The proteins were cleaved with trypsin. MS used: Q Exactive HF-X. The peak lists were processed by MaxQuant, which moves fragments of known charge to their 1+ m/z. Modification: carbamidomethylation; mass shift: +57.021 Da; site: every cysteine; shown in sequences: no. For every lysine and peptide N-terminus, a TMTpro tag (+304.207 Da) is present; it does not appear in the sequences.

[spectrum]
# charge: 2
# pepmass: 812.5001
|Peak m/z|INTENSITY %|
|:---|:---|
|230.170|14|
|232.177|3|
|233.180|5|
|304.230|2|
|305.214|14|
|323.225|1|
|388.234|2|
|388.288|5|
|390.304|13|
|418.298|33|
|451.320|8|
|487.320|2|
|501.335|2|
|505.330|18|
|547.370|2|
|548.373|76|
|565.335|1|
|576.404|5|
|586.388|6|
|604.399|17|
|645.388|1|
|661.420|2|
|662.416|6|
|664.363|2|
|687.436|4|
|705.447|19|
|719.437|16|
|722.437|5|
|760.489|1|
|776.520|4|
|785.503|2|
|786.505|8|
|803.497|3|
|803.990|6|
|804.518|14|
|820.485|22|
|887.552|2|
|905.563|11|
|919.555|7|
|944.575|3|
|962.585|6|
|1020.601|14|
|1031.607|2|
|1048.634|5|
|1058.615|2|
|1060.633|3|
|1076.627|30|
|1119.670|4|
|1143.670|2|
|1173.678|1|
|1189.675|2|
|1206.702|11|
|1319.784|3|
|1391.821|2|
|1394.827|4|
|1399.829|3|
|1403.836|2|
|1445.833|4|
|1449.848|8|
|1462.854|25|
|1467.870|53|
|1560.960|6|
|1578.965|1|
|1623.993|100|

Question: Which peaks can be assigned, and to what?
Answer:
  451.32 y1
  548.37 y2
  662.42 y3
  719.44 y4
  820.49 y5
  919.56 y6
  1020.60 y7
  1119.67 y8
  1206.70 y9
  418.30 b1
  505.33 b2
  604.40 b3
  705.45 b4
  804.52 b5
  905.56 b6
  962.59 b7
  1076.63 b8
  1173.68 b9
  645.39 y3-17
  1189.68 y9-17
  487.32 b2-18
  586.39 b3-18
  687.44 b4-18
  786.51 b5-18
  887.55 b6-18
  944.58 b7-18
  1058.62 b8-18
  390.30 a1
  576.40 a3
  776.52 a5
  1048.63 a8
  803.50 precursor-18^2
  803.99 precursor-17^2
  1623.99 precursor
  305.21 cleaved tag

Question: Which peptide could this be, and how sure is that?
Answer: LSVTVTGNPK
Match probability: 0.99

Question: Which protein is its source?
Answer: Titin (TTN, A0A9F5I8Y1), residues 3624 to 3633.